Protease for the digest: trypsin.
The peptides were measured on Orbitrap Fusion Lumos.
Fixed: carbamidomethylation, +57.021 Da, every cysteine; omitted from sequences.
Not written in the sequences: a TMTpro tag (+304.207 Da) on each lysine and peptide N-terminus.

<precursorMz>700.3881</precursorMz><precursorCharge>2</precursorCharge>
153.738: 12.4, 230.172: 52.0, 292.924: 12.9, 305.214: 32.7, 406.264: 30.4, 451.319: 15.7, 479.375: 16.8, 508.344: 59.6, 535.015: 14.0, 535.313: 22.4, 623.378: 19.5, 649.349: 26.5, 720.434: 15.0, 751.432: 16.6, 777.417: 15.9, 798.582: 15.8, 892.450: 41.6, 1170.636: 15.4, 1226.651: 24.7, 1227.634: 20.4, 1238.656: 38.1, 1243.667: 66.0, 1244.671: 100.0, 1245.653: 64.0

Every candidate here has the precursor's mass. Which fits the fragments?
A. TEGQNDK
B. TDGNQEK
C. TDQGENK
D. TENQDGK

Best fit: D
A count of matched b and y ions gives 3 for A, 2 for B, 4 for C and 9 for D.

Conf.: high, 99%
Peak annotations:
* 305.214 = tag ion
* 406.264 = b1
* 451.319 = y1
* 508.344 = y2
* 535.313 = b2
* 623.378 = y3
* 649.349 = b3
* 751.432 = y4
* 777.417 = b4
* 892.450 = b5